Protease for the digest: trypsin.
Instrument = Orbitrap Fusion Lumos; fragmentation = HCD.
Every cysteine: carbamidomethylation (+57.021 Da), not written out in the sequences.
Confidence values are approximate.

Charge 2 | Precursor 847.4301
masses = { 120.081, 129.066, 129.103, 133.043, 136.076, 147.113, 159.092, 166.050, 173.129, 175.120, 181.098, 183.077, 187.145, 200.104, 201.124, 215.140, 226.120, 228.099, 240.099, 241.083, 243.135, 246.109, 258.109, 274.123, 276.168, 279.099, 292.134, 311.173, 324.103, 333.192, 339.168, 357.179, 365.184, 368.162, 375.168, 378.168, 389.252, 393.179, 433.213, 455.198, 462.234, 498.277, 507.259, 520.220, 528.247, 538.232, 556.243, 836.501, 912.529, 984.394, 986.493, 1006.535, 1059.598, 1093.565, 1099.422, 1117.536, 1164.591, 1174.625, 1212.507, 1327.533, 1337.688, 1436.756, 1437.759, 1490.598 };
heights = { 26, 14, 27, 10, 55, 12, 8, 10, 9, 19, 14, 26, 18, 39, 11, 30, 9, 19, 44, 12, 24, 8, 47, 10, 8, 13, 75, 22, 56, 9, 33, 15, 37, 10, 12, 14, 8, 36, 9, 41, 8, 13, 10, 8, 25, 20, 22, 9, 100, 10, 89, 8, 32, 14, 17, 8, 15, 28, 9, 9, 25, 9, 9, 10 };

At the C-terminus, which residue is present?
Arginine, R.

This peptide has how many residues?
Peptide length = 14 residues.

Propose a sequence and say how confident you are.
EQVYDFPAQQVITR
Reliability: 99%

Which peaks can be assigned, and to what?
912.53 (y8); 136.08 (Imm-Y); 258.11 (b2); 240.10 (b2-H2O); 339.17 (b3-H2O); 1059.60 (y9); 1174.63 (y10); 120.08 (Imm-F); 1337.69 (y11); 175.12 (y1); 357.18 (b3); 378.17 (VYD internal); 241.08 (b2-NH3); 1437.76 (y12 iso1); 1436.76 (y12); 276.17 (y2); 389.25 (y3)
Another precursor seems to contribute: LEMDSMPQALDEASR (2+), giving 243.14 (b2); 333.19 (y3); 462.23 (y4); 986.49 (y9); 1117.54 (y10)